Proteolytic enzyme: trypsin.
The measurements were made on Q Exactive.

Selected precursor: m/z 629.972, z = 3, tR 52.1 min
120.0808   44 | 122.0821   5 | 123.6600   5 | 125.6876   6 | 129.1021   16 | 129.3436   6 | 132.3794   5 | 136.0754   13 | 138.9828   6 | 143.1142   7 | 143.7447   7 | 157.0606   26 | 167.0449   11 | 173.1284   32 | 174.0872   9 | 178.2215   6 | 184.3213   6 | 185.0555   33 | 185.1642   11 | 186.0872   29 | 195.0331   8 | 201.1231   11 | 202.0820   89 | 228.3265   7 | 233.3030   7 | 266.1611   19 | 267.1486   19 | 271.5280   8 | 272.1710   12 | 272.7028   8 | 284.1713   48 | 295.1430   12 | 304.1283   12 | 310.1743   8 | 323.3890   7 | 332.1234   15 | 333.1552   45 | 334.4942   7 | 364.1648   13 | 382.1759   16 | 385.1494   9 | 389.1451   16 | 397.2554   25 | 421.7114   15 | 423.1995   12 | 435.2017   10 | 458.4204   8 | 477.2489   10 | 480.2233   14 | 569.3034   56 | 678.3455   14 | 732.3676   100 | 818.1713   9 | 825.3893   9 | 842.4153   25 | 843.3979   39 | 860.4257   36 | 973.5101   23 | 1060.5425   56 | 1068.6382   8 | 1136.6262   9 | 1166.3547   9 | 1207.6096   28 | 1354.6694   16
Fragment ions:
y6: 732.3676
b2: 202.0820
y5: 569.3034
y9: 1060.5425
y2: 284.1713
internal-FGQ: 333.1552
imm(F): 120.0808
y7-NH3: 843.3979
y7: 860.4257
b2-NH3: 185.0555
internal-SI-CO: 173.1284
internal-GQ: 186.0872
y10: 1207.6096
y3: 397.2554
y7-H2O: 842.4153
y8: 973.5101
y2-H2O: 266.1611
internal-FF-CO: 267.1486
y1-H2O: 129.1021
internal-FFS: 382.1759
y11: 1354.6694
b4-NH3: 389.1451
y7-H2O^2: 421.7114
b3-NH3: 332.1234
internal-FGQF: 480.2233
imm(Y): 136.0754
internal-FFS-H2O: 364.1648
internal-QFF: 423.1995
internal-FF: 295.1430
internal-SI: 201.1231
a2: 174.0872
Assignment: SNFGQFFSIQYGDIHK - 99%
Chemical formula: C88H122N22O25; Calculated monoisotopic mass: 1886.8951 Da; Matched intensity: 76%; Cleavages seen: 10 of 15; Measured neutral mass: 1886.894 Da